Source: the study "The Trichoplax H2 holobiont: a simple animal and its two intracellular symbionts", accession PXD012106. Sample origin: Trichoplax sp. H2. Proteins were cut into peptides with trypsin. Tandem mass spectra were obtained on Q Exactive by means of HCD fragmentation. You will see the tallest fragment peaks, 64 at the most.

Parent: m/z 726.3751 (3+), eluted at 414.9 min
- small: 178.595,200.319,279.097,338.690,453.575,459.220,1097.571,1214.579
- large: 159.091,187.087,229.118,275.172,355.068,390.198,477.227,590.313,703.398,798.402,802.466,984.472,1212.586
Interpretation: TPLQTAADWIDYVLISN[+0.9840]GAK, almost certain
Modified residues: deamidation on N17
Molecular formula: C99H153N23O32
Mass error: -0.8 ppm
Explained intensity: 89%
Bonds covered: 10 of 19
Precursor neutral mass: 2176.103 Da
Annotation: 159.091: immonium W | 187.087: y4-NH3++ | 229.118: internal ID | 275.172: y3 | 279.097: internal DY | 390.198: y4 | 459.220: y5-H2O | 477.227: y5 | 590.313: y6 | 703.398: y7 | 798.402: b8 | 802.466: y8 | 984.472: b9 | 1097.571: b10 | 1212.586: b11